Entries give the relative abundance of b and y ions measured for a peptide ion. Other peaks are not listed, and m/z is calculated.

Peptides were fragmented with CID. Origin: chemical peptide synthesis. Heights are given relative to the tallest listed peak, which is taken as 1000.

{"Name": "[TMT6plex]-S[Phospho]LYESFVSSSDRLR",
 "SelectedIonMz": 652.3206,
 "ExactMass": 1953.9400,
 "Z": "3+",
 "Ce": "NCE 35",
 "x": [559.331, 577.302, 222.656, 723.355, 890.921, 641.823, 779.897, 802.359, 733.395, 834.379, 444.304, 820.427, 673.316, 410.717, 288.203, 367.201, 397.169, 510.253, 533.786, 646.363, 460.251, 889.391, 919.496, 1511.650, 1036.459, 1135.527, 323.685, 1066.564, 1396.624, 280.169, 1153.596],
 "int": [1000, 780, 590, 430, 420, 320, 320, 320, 230, 230, 200, 200, 180, 150, 140, 140, 140, 120, 110, 110, 90, 90, 90, 90, 60, 50, 40, 20, 20, 10, 10],
 "assignment": ["y4", "y10^2+", "y3^2+", "y12^2+", "b13^2+", "y11^2+", "y13^2+", "b4", "y6", "b12^2+", "y3", "y7", "b3", "y7^2+", "y2", "y6^2+", "b1", "b2", "y9^2+", "y5", "y8^2+", "b5", "y8", "b11", "b6", "b7", "y5^2+", "y9", "b10", "y4^2+", "y10"]}

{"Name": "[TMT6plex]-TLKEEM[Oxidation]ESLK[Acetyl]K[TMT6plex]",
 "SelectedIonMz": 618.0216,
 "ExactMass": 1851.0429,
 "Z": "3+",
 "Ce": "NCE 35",
 "x": [546.381, 376.276, 597.300, 738.894, 653.842, 659.465, 746.497, 576.313, 553.784, 572.397, 830.482, 875.540, 489.262, 511.791, 273.694, 330.236, 373.752, 701.440, 640.834, 1106.560, 415.745, 761.423, 977.518, 331.218, 438.274, 444.302, 704.881, 1022.575, 1193.592, 1306.676],
 "int": [1000, 850, 670, 330, 310, 250, 230, 200, 160, 150, 120, 110, 100, 80, 60, 60, 60, 60, 50, 50, 40, 40, 40, 30, 30, 20, 20, 20, 20, 10],
 "assignment": ["y2", "y1", "b8^2+", "b10^2+", "b9^2+", "y3", "y4", "y7^2+", "b7^2+", "b3", "b5", "y5", "b6^2+", "y6^2+", "y2^2+", "y3^2+", "y4^2+", "b4", "y8^2+", "b7", "b5^2+", "y10^2+", "b6", "b1", "y5^2+", "b2", "y9^2+", "y6", "b8", "b9"]}

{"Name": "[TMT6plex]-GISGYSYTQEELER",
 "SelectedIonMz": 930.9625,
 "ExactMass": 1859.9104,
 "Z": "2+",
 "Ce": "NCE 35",
 "x": [1461.649, 904.437, 1154.532, 794.425, 707.393, 1315.637, 400.276, 957.488, 1686.806, 1444.679, 546.288, 1374.617, 1058.536, 544.329, 1067.500, 1186.594, 417.246, 487.308, 803.389, 1557.763, 1317.596, 675.331, 1574.733, 287.192, 687.812, 659.302, 534.254, 731.328],
 "int": [1000, 893, 857, 714, 679, 643, 607, 607, 607, 571, 500, 500, 464, 393, 393, 393, 357, 357, 286, 286, 250, 214, 214, 179, 179, 107, 36, 36],
 "assignment": ["y12", "y7", "y9", "b6", "b5", "b10", "b2", "b7", "b13", "b11", "y4", "y11", "b8", "b4", "y8", "b9", "y3", "b3", "y6", "b12", "y10", "y5", "y13", "b1", "y11^2+", "y10^2+", "y8^2+", "y12^2+"]}

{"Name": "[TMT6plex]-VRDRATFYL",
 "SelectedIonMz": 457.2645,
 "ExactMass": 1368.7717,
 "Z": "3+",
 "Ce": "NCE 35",
 "x": [414.256, 619.846, 442.234, 300.687, 538.314, 295.165, 521.277, 770.420, 378.738, 243.174, 600.367, 132.102, 329.239, 464.780, 485.340, 885.446],
 "int": [1000, 901, 506, 346, 321, 148, 123, 111, 86, 74, 49, 37, 37, 37, 12, 12],
 "assignment": ["b5^2+", "b8^2+", "y3", "b3^2+", "b7^2+", "y2", "y8^2+", "y6", "b4^2+", "b2^2+", "b3", "y1", "b1", "b6^2+", "b2", "y7"]}

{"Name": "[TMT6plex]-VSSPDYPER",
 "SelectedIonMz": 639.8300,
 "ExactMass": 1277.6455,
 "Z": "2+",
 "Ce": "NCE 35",
 "x": [564.278, 715.382, 878.446, 950.421, 503.303, 1104.541, 329.239, 401.214, 416.271, 776.357, 863.389],
 "int": [1000, 900, 70, 60, 50, 50, 40, 30, 20, 20, 10],
 "assignment": ["y4", "b5", "b6", "y8", "b3", "b8", "b1", "y3", "b2", "y6", "y7"]}

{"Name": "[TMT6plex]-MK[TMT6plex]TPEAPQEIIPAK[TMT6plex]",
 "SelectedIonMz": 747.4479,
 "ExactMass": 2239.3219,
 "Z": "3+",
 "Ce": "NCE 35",
 "x": [792.447, 848.989, 544.366, 735.905, 657.450, 558.828, 523.309, 671.384, 1116.649, 376.276, 770.534, 899.576, 1124.688, 607.354, 1045.612, 447.313, 562.847, 718.469, 819.516, 1195.725, 272.686, 410.262, 598.366, 662.887, 1027.635],
 "int": [1000, 950, 890, 400, 240, 160, 140, 130, 130, 100, 70, 50, 50, 40, 40, 20, 20, 20, 20, 20, 10, 10, 10, 10, 10],
 "assignment": ["b10^2+", "b11^2+", "y3", "b9^2+", "y4", "b6^2+", "b5^2+", "b8^2+", "b6", "y1", "y5", "y6", "y8", "b7^2+", "b5", "y2", "y8^2+", "b2", "b3", "y9", "y3^2+", "b3^2+", "y9^2+", "y10^2+", "y7"]}